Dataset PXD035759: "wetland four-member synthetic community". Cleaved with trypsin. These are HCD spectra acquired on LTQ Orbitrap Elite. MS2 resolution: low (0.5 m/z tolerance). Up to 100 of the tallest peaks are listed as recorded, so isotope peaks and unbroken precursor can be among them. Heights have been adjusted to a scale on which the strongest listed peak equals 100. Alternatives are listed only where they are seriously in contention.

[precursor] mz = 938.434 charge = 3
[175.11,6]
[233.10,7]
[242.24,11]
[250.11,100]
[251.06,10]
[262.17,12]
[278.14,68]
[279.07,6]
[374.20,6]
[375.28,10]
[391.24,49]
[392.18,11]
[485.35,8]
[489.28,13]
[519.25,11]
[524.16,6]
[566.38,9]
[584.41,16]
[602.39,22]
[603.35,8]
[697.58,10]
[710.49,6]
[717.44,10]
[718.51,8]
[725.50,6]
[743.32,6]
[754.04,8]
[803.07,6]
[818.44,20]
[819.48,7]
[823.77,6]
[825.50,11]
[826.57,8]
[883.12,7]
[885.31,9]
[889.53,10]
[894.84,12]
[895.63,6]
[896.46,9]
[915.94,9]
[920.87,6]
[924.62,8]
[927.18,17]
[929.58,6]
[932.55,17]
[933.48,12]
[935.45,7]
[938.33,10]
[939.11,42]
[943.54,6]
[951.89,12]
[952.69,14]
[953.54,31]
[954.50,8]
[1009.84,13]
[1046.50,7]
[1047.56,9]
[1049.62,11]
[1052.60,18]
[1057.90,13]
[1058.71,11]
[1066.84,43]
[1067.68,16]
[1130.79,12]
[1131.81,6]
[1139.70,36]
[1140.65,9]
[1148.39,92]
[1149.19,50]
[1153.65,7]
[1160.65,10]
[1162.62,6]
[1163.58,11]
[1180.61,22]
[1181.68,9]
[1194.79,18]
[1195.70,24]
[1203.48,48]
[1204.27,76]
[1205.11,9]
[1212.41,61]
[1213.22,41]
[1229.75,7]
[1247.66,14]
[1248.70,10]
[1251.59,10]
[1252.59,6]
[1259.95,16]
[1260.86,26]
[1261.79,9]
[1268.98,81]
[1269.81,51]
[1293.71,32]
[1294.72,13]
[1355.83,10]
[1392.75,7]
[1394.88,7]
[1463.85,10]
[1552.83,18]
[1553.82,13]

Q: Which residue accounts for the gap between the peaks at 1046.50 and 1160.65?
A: Spacing 114.15 -> asparagine (N), residue mass 114.04.

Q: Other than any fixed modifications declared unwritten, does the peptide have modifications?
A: No modification to report.

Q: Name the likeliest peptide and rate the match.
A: NYLQYNDNHVGTFSNNNTDLNISR
ID confidence: 0.99
Competing matches: none

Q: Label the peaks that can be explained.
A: 175.11 y1, 250.11 a2, 262.17 y2, 278.14 b2, 374.20 b3-NH3, 375.28 y3, 391.24 b3, 392.18 b3 13C, 489.28 y4, 519.25 b4, 584.41 y5-H2O, 602.39 y5, 603.35 y5 13C, 710.49 b12++, 717.44 y6, 818.44 y7, 819.48 y7 13C, 932.55 y8, 933.48 y8 13C, 951.89 y17++, 1009.84 y18++, 1046.50 y9, 1066.84 y19++, 1148.39 y20++, 1160.65 y10, 1162.62 b9, 1212.41 y21++, 1229.75 y11-H2O, 1247.66 y11, 1248.70 y11 13C, 1268.98 y22++, 1394.88 y12, 1552.83 y14, 1553.82 y14 13C

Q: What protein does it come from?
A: Pyridoxal-dependent decarboxylase (Ccel_1039, B8I9E1, Ruminiclostridium cellulolyticum), residues 55 to 78.

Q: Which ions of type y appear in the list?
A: y1, y2, y3, y4, y5, y6, y7, y8, y9, y10, y11, y12, y14, y17, y18, y19, y20, y21 and y22.

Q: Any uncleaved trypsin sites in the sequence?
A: No, none.